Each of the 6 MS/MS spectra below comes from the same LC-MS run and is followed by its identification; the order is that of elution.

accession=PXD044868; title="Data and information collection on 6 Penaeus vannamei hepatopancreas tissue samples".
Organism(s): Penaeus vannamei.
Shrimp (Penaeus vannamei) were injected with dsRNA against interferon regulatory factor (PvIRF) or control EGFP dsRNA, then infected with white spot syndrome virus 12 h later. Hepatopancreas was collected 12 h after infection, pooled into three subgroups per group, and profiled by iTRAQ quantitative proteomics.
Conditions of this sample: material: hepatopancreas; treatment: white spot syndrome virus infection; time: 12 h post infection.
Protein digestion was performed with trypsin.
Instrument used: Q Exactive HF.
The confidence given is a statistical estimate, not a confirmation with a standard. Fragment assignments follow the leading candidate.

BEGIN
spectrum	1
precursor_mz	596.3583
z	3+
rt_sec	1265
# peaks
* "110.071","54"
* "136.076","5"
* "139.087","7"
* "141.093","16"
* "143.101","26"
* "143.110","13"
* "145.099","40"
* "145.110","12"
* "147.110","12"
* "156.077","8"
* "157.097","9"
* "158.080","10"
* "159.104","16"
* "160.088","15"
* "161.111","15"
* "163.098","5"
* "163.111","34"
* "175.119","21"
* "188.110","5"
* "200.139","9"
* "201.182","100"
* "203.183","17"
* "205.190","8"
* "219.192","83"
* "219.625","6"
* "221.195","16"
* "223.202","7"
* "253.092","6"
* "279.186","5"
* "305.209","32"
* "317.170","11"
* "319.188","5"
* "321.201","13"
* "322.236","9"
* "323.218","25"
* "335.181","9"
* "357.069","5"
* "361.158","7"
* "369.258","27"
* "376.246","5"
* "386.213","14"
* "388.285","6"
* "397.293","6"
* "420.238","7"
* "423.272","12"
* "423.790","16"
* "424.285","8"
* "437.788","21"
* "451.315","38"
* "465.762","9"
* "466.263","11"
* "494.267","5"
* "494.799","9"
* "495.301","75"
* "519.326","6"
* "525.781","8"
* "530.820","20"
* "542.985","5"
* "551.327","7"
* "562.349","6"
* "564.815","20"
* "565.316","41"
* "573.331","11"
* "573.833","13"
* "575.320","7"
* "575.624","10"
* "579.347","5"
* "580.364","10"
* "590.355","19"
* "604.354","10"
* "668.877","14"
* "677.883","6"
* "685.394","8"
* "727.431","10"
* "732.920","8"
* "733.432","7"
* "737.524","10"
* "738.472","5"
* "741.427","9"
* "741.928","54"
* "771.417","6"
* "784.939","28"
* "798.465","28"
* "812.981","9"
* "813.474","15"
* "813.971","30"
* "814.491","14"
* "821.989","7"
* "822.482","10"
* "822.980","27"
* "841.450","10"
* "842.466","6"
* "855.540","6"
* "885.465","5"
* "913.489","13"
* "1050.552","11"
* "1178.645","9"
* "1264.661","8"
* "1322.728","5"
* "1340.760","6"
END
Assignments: [(110.071, "immonium H"), (369.258, "b1++"), (437.788, "b2++"), (451.315, "y1"), (495.301, "b3++"), (525.781, "y6++"), (530.820, "b4++"), (562.349, "y2-H2O"), (580.364, "y2"), (590.355, "p-H2O+++"), (604.354, "b5++"), (668.877, "b6++"), (727.431, "y3"), (798.465, "y4"), (913.489, "y5"), (1050.552, "y6")]
Putative peptide: [iTRAQ8plex]-K[iTRAQ8plex]HDAFEK[iTRAQ8plex]
Confidence in the match: 0.99
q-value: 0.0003
Observed mass: 1786.053 Da
Residues the ladder does not order: none

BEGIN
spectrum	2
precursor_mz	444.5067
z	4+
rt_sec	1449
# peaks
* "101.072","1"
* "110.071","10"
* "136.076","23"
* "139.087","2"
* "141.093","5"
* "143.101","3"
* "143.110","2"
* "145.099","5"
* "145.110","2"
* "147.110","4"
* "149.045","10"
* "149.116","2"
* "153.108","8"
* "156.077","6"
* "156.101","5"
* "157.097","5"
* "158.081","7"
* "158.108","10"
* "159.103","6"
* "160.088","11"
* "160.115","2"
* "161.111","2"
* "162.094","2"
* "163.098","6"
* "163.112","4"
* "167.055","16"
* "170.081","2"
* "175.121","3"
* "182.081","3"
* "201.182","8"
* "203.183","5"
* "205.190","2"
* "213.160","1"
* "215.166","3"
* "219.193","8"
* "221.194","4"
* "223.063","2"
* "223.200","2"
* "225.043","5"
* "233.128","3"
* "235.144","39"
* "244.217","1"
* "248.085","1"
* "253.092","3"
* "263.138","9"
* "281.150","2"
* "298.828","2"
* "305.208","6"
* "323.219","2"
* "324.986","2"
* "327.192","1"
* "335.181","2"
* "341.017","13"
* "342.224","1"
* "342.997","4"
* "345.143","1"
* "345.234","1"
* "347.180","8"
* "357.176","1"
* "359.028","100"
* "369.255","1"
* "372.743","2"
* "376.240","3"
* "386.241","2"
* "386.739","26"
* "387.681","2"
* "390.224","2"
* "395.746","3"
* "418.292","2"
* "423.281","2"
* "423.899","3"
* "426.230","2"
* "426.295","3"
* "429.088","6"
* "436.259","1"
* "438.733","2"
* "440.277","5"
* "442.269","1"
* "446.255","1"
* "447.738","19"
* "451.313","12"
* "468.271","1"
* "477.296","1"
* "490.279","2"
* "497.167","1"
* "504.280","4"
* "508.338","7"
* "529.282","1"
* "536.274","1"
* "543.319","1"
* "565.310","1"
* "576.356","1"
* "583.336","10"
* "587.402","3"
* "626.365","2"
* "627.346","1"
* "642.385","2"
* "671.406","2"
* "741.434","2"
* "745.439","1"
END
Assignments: [(110.071, "immonium H"), (136.076, "immonium Y"), (298.828, "b5+++"), (390.224, "b4++"), (438.733, "b5-H2O++"), (442.269, "b1"), (447.738, "b5++"), (451.313, "y1"), (504.280, "b6++"), (508.338, "y2"), (543.319, "b2"), (642.385, "b3"), (671.406, "y3")]
Putative peptide: [iTRAQ8plex]-HTVHDLPYGK[iTRAQ8plex]
Confidence in the match: 0.99
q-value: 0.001
Protein match: Putative thiopurine S-methyltransferase isoform X1 (C7M84_021880, A0A423UBD6)
Location: 153-162
Observed mass: 1773.998 Da
Residues the ladder does not order: none

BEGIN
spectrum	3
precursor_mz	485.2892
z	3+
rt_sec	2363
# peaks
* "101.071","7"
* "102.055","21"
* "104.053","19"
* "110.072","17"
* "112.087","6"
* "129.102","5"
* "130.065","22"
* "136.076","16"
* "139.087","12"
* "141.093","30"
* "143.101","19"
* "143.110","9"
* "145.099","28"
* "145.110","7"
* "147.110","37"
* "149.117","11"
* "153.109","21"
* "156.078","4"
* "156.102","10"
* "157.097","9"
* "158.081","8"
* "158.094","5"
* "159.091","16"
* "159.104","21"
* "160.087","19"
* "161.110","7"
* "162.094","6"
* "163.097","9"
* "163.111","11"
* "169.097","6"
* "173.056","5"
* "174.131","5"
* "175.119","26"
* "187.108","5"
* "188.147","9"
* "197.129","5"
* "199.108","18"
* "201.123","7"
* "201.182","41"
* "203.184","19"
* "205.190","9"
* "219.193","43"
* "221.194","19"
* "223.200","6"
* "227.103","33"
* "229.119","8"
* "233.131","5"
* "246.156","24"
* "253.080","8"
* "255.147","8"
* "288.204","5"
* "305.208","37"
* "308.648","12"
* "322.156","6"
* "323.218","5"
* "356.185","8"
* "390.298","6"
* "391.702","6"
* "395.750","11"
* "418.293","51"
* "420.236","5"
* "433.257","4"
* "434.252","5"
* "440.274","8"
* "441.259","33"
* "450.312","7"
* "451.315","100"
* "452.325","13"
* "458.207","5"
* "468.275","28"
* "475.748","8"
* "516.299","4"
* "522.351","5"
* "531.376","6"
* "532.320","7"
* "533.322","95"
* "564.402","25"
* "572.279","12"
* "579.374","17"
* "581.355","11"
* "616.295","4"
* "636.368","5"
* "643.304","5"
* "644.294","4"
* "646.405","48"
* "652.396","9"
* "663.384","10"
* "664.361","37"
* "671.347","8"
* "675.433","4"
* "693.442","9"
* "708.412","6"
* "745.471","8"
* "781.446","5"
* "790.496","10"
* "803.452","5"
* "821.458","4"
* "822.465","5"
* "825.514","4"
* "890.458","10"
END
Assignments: [(102.055, "immonium E"), (104.053, "immonium M"), (390.298, "a1"), (395.750, "y4++"), (418.293, "b1"), (451.315, "y1"), (533.322, "b2"), (564.402, "y2"), (636.368, "a3"), (664.361, "b3"), (675.433, "y3-H2O"), (693.442, "y3"), (790.496, "y4"), (890.458, "b5")]
Putative peptide: [iTRAQ8plex]-IDMPEIK[iTRAQ8plex]
Confidence in the match: 0.98
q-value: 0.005
Protein match: Uncharacterized protein (C7M84_008331, A0A3R7QAY8)
Observed mass: 1452.846 Da
Residues the ladder does not order: none
Apparently also in the isolation window: [iTRAQ8plex]-LLDVEGAK[iTRAQ8plex], charge 3, m/z 484.97; its peaks: y2 522.351, b2 531.376, y3 579.374, b3 646.405, y4 708.412, b4 745.471

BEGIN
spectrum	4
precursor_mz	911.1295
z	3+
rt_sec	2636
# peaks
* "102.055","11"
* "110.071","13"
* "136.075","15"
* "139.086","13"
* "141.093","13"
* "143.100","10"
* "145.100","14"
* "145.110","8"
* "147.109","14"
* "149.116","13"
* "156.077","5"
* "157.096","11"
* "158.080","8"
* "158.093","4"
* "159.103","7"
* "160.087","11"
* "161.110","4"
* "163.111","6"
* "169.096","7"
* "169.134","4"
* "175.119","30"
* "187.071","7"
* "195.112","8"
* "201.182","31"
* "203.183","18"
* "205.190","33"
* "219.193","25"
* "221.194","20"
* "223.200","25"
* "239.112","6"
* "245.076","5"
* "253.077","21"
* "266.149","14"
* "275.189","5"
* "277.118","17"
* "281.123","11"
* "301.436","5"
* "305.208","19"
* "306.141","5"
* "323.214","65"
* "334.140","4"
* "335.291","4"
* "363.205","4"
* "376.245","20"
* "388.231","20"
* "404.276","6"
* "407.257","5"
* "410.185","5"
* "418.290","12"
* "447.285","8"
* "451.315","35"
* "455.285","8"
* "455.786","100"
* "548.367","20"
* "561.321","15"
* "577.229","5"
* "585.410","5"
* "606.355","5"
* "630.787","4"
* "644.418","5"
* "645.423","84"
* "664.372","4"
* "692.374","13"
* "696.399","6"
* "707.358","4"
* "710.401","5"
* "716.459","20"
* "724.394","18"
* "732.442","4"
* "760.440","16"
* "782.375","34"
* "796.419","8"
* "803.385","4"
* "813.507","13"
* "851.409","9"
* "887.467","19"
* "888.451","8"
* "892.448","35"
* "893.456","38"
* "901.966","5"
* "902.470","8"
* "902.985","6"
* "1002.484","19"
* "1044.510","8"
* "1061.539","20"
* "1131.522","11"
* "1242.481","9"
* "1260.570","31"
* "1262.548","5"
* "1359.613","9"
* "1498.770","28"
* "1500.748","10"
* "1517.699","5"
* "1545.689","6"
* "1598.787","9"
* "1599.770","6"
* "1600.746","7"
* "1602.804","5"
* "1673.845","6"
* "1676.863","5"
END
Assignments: [(102.055, "immonium E"), (136.075, "immonium Y"), (266.149, "PPA internal"), (323.214, "y3++"), (334.140, "GEF internal"), (376.245, "b1"), (407.257, "y5++"), (447.285, "b2"), (451.315, "y1"), (455.786, "y6++"), (548.367, "y2"), (561.321, "b3"), (645.423, "y3"), (696.399, "a4"), (707.358, "b4-NH3"), (716.459, "y4"), (724.394, "b4"), (813.507, "y5"), (887.467, "b5"), (1002.484, "b6"), (1131.522, "b7"), (1260.570, "b8"), (1359.613, "b9"), (1517.699, "a11"), (1545.689, "b11")]
Putative peptide: [iTRAQ8plex]-AANYYDEEVGEFEPPAPPK[iTRAQ8plex]
Confidence in the match: 0.99
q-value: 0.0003
Protein match: NADH dehydrogenase [ubiquinone] 1 alpha subcomplex subunit 9, mitochondrial (C7M84_011273, A0A3R7NYM0)
Location: 375-393
Observed mass: 2730.367 Da
Residues the ladder does not order: G10-E11, F12-E13

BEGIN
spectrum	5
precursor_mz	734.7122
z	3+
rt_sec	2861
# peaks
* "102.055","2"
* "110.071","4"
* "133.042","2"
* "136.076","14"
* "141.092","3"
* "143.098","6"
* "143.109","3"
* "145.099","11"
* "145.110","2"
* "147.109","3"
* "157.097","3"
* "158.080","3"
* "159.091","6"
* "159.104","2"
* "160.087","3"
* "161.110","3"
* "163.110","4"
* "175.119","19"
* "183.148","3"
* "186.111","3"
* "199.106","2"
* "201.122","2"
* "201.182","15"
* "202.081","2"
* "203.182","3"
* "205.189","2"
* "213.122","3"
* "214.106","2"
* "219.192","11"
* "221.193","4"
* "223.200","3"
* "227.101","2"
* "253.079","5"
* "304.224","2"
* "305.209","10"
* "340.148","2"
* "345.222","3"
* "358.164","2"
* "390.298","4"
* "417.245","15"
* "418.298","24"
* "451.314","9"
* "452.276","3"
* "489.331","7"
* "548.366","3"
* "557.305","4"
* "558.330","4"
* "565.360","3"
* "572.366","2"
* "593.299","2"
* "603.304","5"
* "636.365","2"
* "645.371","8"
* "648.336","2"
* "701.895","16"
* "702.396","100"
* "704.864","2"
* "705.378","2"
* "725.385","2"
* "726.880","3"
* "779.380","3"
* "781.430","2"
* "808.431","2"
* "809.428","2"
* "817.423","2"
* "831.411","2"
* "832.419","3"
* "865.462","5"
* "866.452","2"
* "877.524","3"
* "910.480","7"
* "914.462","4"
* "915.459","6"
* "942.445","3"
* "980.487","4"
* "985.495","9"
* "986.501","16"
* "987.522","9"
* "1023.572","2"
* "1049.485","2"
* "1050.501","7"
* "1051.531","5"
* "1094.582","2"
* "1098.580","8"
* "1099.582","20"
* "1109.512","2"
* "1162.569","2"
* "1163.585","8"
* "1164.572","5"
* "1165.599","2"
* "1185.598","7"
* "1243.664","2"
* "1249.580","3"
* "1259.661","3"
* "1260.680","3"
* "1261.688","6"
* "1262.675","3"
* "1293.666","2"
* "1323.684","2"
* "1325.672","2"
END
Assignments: [(102.055, "immonium E"), (136.076, "immonium Y"), (175.119, "y1"), (452.276, "b1"), (558.330, "y5"), (565.360, "b2"), (645.371, "y6"), (808.431, "y7"), (865.462, "y8"), (980.487, "y9"), (1109.512, "y10"), (1162.569, "y11-H2O"), (1293.666, "y12")]
Putative peptide: [iTRAQ8plex]-FLTNELAEDGYSGVQVR
Confidence in the match: 0.90
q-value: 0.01
Protein match: 40S ribosomal protein S3 (C7M84_019115, A0A423SFL3)
Location: 46-62
Observed mass: 2201.115 Da
Residues the ladder does not order: T3-E5, L6-A7, G13-V16

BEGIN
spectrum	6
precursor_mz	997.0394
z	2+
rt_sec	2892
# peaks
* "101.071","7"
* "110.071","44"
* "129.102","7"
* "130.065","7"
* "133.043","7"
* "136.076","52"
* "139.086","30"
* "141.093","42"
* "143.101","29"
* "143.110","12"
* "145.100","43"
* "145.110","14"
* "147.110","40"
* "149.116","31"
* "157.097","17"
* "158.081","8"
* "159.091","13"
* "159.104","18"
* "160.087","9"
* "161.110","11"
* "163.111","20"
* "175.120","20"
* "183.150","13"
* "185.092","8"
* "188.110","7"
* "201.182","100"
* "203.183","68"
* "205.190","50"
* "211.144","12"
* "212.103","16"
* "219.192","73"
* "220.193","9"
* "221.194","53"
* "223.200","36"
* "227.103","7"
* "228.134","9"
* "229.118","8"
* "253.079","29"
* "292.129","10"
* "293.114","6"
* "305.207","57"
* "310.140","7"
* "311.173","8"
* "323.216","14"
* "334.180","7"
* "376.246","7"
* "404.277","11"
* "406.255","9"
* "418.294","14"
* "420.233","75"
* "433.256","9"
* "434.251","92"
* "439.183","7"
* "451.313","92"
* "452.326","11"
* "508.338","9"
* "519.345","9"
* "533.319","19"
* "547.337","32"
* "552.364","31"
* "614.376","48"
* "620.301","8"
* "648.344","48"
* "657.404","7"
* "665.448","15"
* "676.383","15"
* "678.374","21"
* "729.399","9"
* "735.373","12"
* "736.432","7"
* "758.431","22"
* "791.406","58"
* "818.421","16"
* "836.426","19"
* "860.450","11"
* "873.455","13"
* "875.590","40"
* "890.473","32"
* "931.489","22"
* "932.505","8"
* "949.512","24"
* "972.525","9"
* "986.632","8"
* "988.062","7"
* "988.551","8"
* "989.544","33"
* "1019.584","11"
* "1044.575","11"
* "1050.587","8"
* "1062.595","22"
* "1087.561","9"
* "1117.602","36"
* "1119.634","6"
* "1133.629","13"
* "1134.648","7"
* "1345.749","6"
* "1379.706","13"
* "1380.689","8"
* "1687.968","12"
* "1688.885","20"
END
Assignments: [(136.076, "immonium Y"), (420.233, "b1"), (451.313, "y1"), (533.319, "b2"), (614.376, "y2"), (648.344, "b3"), (729.399, "y3"), (735.373, "b4"), (818.421, "b5-H2O"), (836.426, "b5"), (860.450, "y4"), (931.489, "y5"), (949.512, "b6"), (1044.575, "y6"), (1062.595, "b7"), (1133.629, "b8"), (1345.749, "y9"), (1379.706, "b10")]
Putative peptide: [iTRAQ8plex]-DLDSTILAMDYK[iTRAQ8plex]
Confidence in the match: 0.99
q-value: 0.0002
Observed mass: 1992.064 Da
Residues the ladder does not order: none
Apparently also in the isolation window: [iTRAQ8plex]-ELEDVVQPIITK[iTRAQ8plex], charge 2, m/z 996.60; its peaks: b2 547.337, y2 552.364, y3 665.448, b4 791.406, b5 890.473, b6 989.544, b7 1117.602